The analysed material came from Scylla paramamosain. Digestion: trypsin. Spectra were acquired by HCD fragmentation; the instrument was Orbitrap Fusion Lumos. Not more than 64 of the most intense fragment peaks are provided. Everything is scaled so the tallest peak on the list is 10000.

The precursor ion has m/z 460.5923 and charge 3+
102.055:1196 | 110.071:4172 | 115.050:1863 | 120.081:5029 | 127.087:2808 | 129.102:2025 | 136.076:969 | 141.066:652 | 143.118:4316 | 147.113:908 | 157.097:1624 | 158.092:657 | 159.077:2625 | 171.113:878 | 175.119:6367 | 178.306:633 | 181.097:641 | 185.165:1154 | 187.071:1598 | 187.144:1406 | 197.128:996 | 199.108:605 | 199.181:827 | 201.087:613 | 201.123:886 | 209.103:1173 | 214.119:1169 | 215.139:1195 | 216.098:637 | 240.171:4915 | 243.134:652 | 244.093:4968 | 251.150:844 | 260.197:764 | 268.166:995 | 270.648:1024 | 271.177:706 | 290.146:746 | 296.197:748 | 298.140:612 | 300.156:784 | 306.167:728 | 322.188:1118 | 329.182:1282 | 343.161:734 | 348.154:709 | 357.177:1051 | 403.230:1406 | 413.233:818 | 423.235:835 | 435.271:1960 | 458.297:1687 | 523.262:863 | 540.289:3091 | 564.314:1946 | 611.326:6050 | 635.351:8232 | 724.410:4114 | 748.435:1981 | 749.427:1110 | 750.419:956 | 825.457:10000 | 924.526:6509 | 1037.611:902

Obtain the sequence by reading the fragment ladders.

The neutral mass of the precursor (m/z 460.5923, 3+) is 1378.755 Da.

y ladder (C-terminus first), start = water + proton (19.018):
y1 175.119: +156.101 = R
y2 290.146: +115.027 = D
y3 403.230: +113.084 = L/I
y4 540.289: +137.059 = H
y5 611.326: +71.037 = A
y6 724.410: +113.084 = L/I
y7 825.457: +101.047 = T
y8 924.526: +99.069 = V
y9 1037.611: +113.085 = L/I
The whole peptide (MH+) lies 342.15 above the last y ion, matching an unread stretch

Series: b; read from: N-terminus; start: a proton (1.007):
b? 157.097: +156.090 = a mass that would fit R, or G + V
b? 214.119: +57.022 = G
b? 343.161: +129.042 = E

So far the sequence reads (156.090 Da)GELVTLAHLDR, with masses in place of the unread parts. Read L as L or I.

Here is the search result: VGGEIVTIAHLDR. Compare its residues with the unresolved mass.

Gap 156.090 -> VG (156.090)
Its calculated mass is 1378.757 Da, and the precursor gives 1378.755.

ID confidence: 0.99
Fragment annotation:
y7: 825.457
y8: 924.526
y1: 175.119
y5: 611.326
int GGE: 244.093
immonium H: 110.071
y6: 724.410
y4: 540.289
int GE-CO: 159.077
a2: 129.102
int IAHL: 435.271
int GG: 115.050
b2: 157.097
int GE: 187.071
int TI-CO: 187.144
y3: 403.230
immonium E: 102.055
int TI: 215.139
int AH: 209.103
b3: 214.119
int IAH: 322.188
int GGEI: 357.177
y4(2+): 270.648
int TI-H2O: 197.128
y9: 1037.611
int VT: 201.123
y4-NH3: 523.262
int HL: 251.150
int TIAH: 423.235
y7(2+): 413.233
int GEI: 300.156
y2: 290.146
b4: 343.161
y5(2+): 306.167
y1-NH3: 158.092
int EI: 243.134